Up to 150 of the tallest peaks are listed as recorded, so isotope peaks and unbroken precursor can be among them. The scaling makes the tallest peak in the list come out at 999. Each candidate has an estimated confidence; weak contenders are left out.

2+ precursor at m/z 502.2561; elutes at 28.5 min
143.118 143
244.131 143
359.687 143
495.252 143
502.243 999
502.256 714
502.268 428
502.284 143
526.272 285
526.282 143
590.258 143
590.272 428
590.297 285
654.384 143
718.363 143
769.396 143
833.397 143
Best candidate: GLDKGNM[Oxidation]PR (prob. 90%)
Theoretical neutral mass: 1002.4917 Da | Precursor mass error: +6.0 ppm | Intensity explained: 48% | Backbone bonds with an ion: 3 of 8 | Observed mass: 1002.498 Da | Stretches of unproven order: G1-L2, G5-R9
Fragment ions: 590.272 is y5, 718.363 is y6, 359.687 is y6++, 833.397 is y7, 526.272 is y5-CH4SO, 769.396 is y7-CH4SO, 143.118 is a2, 502.256 is precursor++, 244.131 is internal DK

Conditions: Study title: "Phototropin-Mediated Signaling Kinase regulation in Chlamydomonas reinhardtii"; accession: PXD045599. The sample was obtained from Chlamydomonas reinhardtii. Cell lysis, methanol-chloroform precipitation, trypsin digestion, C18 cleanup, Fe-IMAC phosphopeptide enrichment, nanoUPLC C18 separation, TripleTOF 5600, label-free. Protease for the digest: trypsin. The peptides were measured on TripleTOF 5600.